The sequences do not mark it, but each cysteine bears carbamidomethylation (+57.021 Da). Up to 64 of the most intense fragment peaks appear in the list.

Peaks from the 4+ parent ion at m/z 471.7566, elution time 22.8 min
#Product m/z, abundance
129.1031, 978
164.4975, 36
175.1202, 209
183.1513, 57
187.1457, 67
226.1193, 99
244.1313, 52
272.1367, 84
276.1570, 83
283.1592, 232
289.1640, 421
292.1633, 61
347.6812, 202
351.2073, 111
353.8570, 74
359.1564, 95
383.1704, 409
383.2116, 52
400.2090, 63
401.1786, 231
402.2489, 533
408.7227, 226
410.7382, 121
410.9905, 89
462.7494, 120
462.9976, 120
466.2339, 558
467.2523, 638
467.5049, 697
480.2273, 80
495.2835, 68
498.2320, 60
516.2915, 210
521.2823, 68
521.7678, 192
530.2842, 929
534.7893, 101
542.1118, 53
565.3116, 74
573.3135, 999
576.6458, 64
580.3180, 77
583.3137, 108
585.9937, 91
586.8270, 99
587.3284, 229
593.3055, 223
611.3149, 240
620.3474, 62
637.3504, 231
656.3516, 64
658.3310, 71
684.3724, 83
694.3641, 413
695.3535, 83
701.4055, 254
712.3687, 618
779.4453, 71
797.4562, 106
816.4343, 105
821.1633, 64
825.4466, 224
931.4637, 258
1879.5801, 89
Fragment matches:
573.3135 y5
530.2842 y9^2
467.5049 prec-NH3^4
467.2523 prec-H2O^4
712.3687 b6
466.2339 y8^2
402.2489 y3
289.1640 y2
694.3641 b6-H2O
383.1704 b3-H2O
931.4637 y8
701.4055 y6
611.3149 b5
637.3504 y11^2
401.1786 b3
408.7227 y7^2
825.4466 b7
593.3055 b5-H2O
516.2915 y4
175.1202 y1
347.6812 b6-H2O^2
521.7678 y9-NH3^2
410.7382 y14^4
351.2073 y6^2
797.4562 a7
816.4343 y7
534.7893 b9^2
586.8270 y10^2
359.1564 internal KDD
410.9905 y14^4 M+1
272.1367 y2-NH3
684.3724 y6-NH3
480.2273 b4-H2O
353.8570 y9^3
521.2823 y9-H2O^2
495.2835 y13^3
656.3516 b11^2
400.2090 y7-NH3^2
498.2320 b4
244.1313 internal KD
Assignment: EDRPITIKDDKGNLNR
Posterior probability: 0.99
Theoretical neutral mass: 1882.9861 Da; Precursor error: +5.9 ppm; From protein: Vacuolar protein sorting-associated protein 28 homolog (VPS28, Q9UK41); Protein positions: 112-127; Organism: Homo sapiens; Observed mass: 1882.997 Da

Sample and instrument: This sample is of Homo sapiens origin. Digested with trypsin. Fragmentation | HCD.